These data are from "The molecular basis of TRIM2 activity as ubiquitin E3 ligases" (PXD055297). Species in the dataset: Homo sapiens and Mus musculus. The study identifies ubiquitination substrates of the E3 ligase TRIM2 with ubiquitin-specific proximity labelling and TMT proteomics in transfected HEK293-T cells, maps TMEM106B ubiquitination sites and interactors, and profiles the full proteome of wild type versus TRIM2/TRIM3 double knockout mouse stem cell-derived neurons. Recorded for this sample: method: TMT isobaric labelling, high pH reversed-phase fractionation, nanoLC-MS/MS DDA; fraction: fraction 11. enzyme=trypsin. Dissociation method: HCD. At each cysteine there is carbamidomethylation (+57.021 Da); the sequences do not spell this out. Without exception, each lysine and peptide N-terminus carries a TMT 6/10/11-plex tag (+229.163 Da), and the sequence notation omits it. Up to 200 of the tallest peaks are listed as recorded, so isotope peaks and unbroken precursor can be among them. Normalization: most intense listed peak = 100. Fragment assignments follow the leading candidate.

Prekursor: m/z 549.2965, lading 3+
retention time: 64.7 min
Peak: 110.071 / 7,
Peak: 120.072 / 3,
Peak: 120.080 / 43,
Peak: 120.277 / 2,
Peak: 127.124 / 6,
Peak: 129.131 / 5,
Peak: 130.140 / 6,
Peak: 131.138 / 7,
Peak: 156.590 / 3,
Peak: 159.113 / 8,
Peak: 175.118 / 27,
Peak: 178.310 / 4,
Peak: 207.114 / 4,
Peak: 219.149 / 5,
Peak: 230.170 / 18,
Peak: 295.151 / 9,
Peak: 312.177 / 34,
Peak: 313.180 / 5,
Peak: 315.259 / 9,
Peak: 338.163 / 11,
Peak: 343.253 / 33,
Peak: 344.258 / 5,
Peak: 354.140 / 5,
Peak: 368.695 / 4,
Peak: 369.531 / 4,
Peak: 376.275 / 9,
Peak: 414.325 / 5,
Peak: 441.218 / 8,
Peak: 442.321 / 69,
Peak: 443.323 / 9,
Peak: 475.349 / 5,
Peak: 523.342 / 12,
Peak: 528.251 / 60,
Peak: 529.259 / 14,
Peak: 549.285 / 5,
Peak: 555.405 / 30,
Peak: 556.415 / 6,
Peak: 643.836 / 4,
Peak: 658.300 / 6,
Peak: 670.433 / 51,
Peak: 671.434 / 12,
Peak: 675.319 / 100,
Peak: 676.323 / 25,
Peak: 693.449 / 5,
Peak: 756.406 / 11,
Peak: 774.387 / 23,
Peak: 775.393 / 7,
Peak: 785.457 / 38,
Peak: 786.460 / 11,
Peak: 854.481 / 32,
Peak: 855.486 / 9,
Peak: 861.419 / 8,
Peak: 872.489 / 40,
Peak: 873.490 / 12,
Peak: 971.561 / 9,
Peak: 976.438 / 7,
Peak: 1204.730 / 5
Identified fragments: 675.319 (y5) | 442.321 (b2) | 528.251 (y4) | 670.433 (b4) | 120.080 (immonium F) | 872.489 (b6) | 785.457 (b5) | 312.177 (y2) | 343.253 (b1) | 854.481 (b6-18) | 555.405 (b3) | 175.118 (y1) | 676.323 (y5 isotope) | 774.387 (y6) | 230.170 (tag ion) | 529.259 (y4 isotope) | 671.434 (b4 isotope) | 873.490 (b6 isotope) | 786.460 (b5 isotope) | 338.163 (y5^2+) | 443.323 (b2 isotope) | 855.486 (b6-18 isotope) | 315.259 (a1) | 971.561 (b7) | 295.151 (y2-17) | 861.419 (y7) | 441.218 (y3) | 775.393 (y6 isotope) | 110.071 (immonium H) | 131.138 (reporter ion) | 976.438 (y8) | 130.140 (reporter ion) | 127.124 (reporter ion) | 313.180 (y2 isotope) | 414.325 (a2) | 344.258 (b1 isotope) | 354.140 (int(SEH)) | 129.131 (reporter ion) | 156.590 (y2^2+)
Putative peptide: IVLDN(deam)SVFSEHR
ID confidence: 0.99
Mods: deamidation on N5
Elemental formula: C70[13C]4H117N18[15N]O23
Monoisotopic mass: 1644.8674 Da
Mass error: +0.1 ppm
Cleavages seen: 11 of 11
Measured neutral mass: 1644.868 Da